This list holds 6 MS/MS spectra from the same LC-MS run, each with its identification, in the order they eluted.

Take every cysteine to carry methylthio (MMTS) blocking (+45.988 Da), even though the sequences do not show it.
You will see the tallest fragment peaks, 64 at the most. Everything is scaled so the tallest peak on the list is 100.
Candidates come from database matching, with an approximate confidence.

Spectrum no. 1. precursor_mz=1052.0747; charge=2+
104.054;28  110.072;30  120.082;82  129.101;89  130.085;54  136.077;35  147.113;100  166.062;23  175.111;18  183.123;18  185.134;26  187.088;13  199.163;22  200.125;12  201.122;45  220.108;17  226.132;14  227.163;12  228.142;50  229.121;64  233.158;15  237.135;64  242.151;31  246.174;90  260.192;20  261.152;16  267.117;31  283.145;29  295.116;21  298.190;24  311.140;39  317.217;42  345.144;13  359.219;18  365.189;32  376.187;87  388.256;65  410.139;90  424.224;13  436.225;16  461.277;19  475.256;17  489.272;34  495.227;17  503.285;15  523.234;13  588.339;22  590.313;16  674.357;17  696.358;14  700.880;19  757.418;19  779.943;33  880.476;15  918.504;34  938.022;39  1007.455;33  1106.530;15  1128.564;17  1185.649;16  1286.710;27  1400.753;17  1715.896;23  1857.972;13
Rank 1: LDFLVSSRPTAVNLSDAAVK
Confidence: 0.99
Share of listed intensity explained: 49%
Cleavages seen: 13 of 19
Precursor neutral mass: 2102.135 Da
Explained peaks:
147.113 y1 +K
317.217 y3 +AV
388.256 y4 +A
503.285 y5 +D
590.313 y6 +S
1185.649 y12
938.022 y18^2
229.121 b2 +LD
376.187 b3 +F
489.272 b4 +L
588.339 b5 +V
918.504 b8 +SSR
1286.710 b12
1400.753 b13 +N
700.880 b13^2
757.418 b14^2 +L
1715.896 b16 +SD
1857.972 b18 +AA
129.101 y1-18
130.085 y1-17
201.122 a2
461.277 a4
242.151 int(AAV)
475.256 int(DFLV)
120.082 immonium F

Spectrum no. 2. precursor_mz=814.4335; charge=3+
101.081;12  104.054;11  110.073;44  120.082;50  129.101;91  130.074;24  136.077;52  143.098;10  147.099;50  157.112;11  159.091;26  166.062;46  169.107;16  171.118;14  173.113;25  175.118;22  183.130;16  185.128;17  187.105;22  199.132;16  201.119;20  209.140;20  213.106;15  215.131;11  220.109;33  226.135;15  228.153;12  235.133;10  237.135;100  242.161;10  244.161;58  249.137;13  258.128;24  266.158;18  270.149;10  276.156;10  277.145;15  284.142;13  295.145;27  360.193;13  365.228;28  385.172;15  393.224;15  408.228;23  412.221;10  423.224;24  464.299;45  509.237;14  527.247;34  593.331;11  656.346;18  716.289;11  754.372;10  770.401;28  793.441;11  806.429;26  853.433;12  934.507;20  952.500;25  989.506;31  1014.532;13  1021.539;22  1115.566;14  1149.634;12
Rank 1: VHKVPATDMEALKSPLMGIFEK
Confidence: 0.90
Share of listed intensity explained: 36%
Cleavages seen: 9 of 21
Precursor neutral mass: 2440.279 Da
Explained peaks:
276.156 y2 +EK
423.224 y3 +F
593.331 y5 +GI
934.507 y8 +PLM
1021.539 y9 +S
1149.634 y10 +K
989.506 y18^2
237.135 b2 +VH
365.228 b3 +K
464.299 b4 +V
129.101 y1-18
209.140 a2
385.172 int(PATD)
104.054 immonium M
110.073 immonium H
120.082 immonium F

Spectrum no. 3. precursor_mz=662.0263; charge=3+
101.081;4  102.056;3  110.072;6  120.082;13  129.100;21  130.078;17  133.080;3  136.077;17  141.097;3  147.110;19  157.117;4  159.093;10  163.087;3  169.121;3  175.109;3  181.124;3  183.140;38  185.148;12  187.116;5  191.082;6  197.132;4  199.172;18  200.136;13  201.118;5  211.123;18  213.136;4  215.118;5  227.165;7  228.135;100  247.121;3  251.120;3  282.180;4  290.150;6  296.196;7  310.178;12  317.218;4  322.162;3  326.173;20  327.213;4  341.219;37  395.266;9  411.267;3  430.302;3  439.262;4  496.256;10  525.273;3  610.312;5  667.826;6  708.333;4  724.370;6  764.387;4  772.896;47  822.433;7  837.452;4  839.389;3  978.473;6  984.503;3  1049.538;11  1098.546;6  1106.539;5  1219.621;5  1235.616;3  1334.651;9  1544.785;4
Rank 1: INLVPIDLQNRPDWYK
Confidence: 0.99
Share of listed intensity explained: 51%
Cleavages seen: 11 of 15
Precursor neutral mass: 1983.057 Da
Explained peaks:
310.178 y2 +YK
496.256 y3 +W
708.333 y5 +PD
978.473 y7 +NR
1106.539 y8 +Q
1219.621 y9 +L
610.312 y9^2
1334.651 y10 +D
667.826 y10^2
724.370 y11^2 +I
1544.785 y12 +P
772.896 y12^2
822.433 y13^2 +V
228.135 b2 +IN
341.219 b3 +L
764.387 y12-17^2
200.136 a2
326.173 int(PID)
136.077 immonium Y
159.093 immonium W

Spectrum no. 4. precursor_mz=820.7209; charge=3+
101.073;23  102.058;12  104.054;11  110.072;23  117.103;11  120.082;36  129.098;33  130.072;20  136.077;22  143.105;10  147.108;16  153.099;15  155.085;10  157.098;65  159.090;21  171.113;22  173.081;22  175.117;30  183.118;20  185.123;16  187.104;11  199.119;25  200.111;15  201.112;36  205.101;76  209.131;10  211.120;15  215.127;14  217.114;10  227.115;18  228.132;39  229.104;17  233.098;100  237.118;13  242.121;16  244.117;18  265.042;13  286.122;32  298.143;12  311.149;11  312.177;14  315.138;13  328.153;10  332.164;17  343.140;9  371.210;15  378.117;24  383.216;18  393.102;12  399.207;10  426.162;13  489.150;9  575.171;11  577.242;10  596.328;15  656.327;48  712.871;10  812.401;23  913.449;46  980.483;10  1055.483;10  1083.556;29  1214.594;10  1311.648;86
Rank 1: TMVQAQDCLLPMGITSENVAHR
Confidence: 0.99
Share of listed intensity explained: 44%
Cleavages seen: 12 of 21
Precursor neutral mass: 2459.141 Da
Explained peaks:
175.117 y1 +R
312.177 y2 +H
383.216 y3 +A
596.328 y5 +NV
812.401 y7 +SE
913.449 y8 +T
1083.556 y10 +GI
1214.594 y11 +M
1311.648 y12 +P
656.327 y12^2
712.871 y13^2 +L
233.098 b2 +TM
332.164 b3 +V
205.101 a2
286.122 int(PMG)
378.117 int(DCL)
399.207 int(LPMG)
104.054 immonium M
110.072 immonium H

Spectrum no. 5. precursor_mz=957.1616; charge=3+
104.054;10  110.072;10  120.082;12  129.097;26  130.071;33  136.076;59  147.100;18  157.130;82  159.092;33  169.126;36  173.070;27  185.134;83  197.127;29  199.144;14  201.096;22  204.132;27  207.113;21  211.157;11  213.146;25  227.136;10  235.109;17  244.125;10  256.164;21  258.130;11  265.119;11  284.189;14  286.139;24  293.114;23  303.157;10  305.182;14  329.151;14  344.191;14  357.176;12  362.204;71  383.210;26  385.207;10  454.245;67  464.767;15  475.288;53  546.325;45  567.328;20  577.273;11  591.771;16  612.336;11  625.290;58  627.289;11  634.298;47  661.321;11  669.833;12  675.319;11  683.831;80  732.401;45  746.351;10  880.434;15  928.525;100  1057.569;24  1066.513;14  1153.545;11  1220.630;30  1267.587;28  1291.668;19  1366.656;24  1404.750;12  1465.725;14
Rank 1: AIAEQVMHWSNVVLAYEPVWAIGTGK
Confidence: 0.99
Share of listed intensity explained: 69%
Cleavages seen: 19 of 25
Precursor neutral mass: 2868.463 Da
Explained peaks:
204.132 y2 +GK
305.182 y3 +T
362.204 y4 +G
475.288 y5 +I
546.325 y6 +A
732.401 y7 +W
928.525 y9 +PV
464.767 y9^2
1057.569 y10 +E
1220.630 y11 +Y
1291.668 y12 +A
1404.750 y13 +L
256.164 b3 +AIA
385.207 b4 +E
612.336 b6 +QV
880.434 b8 +MH
1066.513 b9 +W
1153.545 b10 +S
577.273 b10^2
1267.587 b11 +N
634.298 b11^2
1366.656 b12 +V
683.831 b12^2
1465.725 b13 +V
344.191 y4-18
625.290 b11-18^2
675.319 b12-17^2
197.127 int(PV)
199.144 int(VV)
207.113 int(AY-28)
235.109 int(AY)
265.119 int(YE-28)
293.114 int(YE)
357.176 int(EQV)
383.210 int(PVW)
454.245 int(PVWA)
567.328 int(PVWAI)
104.054 immonium M
110.072 immonium H
136.076 immonium Y
159.092 immonium W

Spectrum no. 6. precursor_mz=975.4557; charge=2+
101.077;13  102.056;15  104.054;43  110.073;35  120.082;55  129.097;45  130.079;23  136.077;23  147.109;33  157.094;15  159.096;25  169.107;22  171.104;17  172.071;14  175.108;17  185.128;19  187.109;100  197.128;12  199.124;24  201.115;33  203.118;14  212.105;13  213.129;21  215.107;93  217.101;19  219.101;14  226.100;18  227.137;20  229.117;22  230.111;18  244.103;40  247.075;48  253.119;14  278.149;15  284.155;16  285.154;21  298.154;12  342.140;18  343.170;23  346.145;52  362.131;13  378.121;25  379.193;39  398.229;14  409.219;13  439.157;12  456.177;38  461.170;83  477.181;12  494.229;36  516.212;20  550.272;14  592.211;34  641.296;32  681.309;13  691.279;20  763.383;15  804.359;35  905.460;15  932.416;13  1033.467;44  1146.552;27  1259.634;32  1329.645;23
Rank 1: DVMDMVLLTQYFDTMK
Confidence: 0.99
Share of listed intensity explained: 37%
Cleavages seen: 10 of 15
Precursor neutral mass: 1948.897 Da
Explained peaks:
494.229 y4
641.296 y5 +F
932.416 y7 +QY
1033.467 y8 +T
1259.634 y10 +LL
346.145 b3 +DVM
461.170 b4 +D
592.211 b5 +M
691.279 b6 +V
804.359 b7 +L
1146.552 b10 +LTQ
187.109 a2
477.181 int(VMDM)
104.054 immonium M
120.082 immonium F
136.077 immonium Y

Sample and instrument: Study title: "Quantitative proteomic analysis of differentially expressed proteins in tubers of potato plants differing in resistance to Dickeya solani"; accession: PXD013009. Sample source (organism): Solanum tuberosum. Lyophilized tuber tissue solubilized in ammonium bicarbonate/SDS, acetone precipitated, Lys-C and trypsin digested; nanoACQUITY BEH C18 nano-LC (5-35% acetonitrile, 180 min) coupled to Q Exactive, data-dependent MS/MS. The sample: material: tuber tissue. Cleavage enzyme: trypsin. Acquisition was done on Q Exactive.